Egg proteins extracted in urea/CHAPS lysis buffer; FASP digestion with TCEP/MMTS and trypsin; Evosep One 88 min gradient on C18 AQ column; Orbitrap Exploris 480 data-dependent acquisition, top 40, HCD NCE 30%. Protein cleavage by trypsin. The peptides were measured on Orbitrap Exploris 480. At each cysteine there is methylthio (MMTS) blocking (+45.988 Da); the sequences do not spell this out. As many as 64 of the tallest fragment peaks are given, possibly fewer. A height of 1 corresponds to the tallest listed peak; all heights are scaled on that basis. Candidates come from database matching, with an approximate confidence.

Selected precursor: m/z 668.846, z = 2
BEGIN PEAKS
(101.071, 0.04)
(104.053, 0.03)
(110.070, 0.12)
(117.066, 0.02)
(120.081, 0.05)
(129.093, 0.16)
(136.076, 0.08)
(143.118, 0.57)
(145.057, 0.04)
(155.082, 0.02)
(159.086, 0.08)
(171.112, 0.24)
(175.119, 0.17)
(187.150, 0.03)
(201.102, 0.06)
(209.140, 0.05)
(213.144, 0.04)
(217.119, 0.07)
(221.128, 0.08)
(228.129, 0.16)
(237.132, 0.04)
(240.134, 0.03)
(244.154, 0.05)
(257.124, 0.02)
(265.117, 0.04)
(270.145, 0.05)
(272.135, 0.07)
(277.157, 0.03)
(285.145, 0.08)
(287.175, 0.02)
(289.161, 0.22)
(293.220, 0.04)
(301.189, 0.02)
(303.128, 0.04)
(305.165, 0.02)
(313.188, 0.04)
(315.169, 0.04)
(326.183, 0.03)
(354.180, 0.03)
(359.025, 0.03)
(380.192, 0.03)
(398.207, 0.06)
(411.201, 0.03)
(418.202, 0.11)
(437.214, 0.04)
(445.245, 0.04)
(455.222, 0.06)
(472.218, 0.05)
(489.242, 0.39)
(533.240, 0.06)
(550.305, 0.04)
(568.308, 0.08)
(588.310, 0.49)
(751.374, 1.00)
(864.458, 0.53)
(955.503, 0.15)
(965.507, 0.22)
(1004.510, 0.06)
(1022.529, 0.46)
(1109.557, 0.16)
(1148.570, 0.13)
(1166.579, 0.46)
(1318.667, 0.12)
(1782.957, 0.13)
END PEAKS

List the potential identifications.
GLGSGTLYVAENR, probability 99%

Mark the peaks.
imm(Y) (136.076); a(2) (143.118); b(2) (171.112); y(1) (175.119); y(2)-NH3 (272.135); y(2) (289.161); int. GSGT (303.128); b(4) (315.169); b(5)-H2O (354.180); y(3) (418.202); b(6)-H2O (455.222); y(4)-NH3 (472.218); y(4) (489.242); b(7)-H2O (568.308); y(5) (588.310); y(6) (751.374); y(7) (864.458); y(8) (965.507); y(9)-H2O (1004.510); y(9) (1022.529); y(10) (1109.557); y(11)-H2O (1148.570); y(11) (1166.579)

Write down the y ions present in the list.
y1, y2, y3, y4, y5, y6, y7, y8, y9, y10 and y11.

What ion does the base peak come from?
That peak, m/z 751.374, is y(6): the last 6 residues (YVAENR), charge 1+.

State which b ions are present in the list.
b2 and b4.